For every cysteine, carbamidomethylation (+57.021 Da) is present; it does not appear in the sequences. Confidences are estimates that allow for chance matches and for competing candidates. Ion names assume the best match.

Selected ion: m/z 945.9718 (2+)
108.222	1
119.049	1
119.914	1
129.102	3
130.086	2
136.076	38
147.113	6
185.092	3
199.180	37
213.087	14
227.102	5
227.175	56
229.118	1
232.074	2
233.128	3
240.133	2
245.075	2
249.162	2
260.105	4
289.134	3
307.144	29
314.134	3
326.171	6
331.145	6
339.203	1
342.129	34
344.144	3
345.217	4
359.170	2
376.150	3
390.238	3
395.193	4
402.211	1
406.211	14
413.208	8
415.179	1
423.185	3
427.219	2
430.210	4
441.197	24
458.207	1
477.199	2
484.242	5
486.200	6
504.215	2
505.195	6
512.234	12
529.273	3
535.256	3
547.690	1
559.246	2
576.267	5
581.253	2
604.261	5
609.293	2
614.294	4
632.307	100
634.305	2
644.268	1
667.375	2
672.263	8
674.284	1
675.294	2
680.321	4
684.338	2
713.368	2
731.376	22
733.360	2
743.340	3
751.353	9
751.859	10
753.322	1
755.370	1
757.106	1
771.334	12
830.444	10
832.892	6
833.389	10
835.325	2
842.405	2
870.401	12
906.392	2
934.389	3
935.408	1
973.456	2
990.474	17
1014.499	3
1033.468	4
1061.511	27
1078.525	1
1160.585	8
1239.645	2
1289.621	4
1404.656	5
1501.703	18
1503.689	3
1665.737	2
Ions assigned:
mz,ion
147.113,y1 +K
307.144,y2 +C
406.211,y3 +V
535.256,y4 +E
632.307,y5 +P
731.376,y6 +V
990.474,y8 +CV
1289.621,y11 +EVA
1404.656,y12 +D
1501.703,y13 +P
751.353,y13++
832.892,y14++ +Y
227.175,b2 +IL
390.238,b3 +Y
1061.511,b9
129.102,y1-H2O
130.086,y1-NH3
289.134,y2-H2O
614.294,y5-H2O
713.368,y6-H2O
973.456,y8-NH3
199.180,a2
185.092,int. PD-CO
213.087,int. PD
227.102,int. PE
229.118,int. EV
232.074,int. AC
245.075,int. DE
260.105,int. CV
326.171,int. VPE
331.145,int. VAC
342.129,int. PDE
344.144,int. DEV
376.150,int. YPD
415.179,int. DEVA
430.210,int. VACV
441.197,int. PDEV
486.200,int. PEVC
505.195,int. YPDE
512.234,int. PDEVA
672.263,int. PDEVAC
136.076,Y immonium
751.859,y13++ M+1
833.389,y14++ M+1
Best match: ILYPDEVACVVPEVCK (almost certain, 99%)
Mods: only the fixed ones; Precursor error: +1.2 ppm; Explained intensity: 78%; Backbone bonds with an ion: 12 of 15; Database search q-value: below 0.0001; Source protein: Sodium/glucose cotransporter 2 (Slc5a2, Q923I7); Residues: 335-350; Protein's organism: Mus musculus; Measured neutral mass: 1889.929 Da; Order taken from the database: E6-A8

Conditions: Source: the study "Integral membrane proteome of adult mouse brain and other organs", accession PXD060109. Species sampled: Mus musculus. Recorded for this sample: genotype: wild type; material: kidney; extract: integral membrane fraction (carbonate-extracted); time: adult. Proteins were digested with trypsin.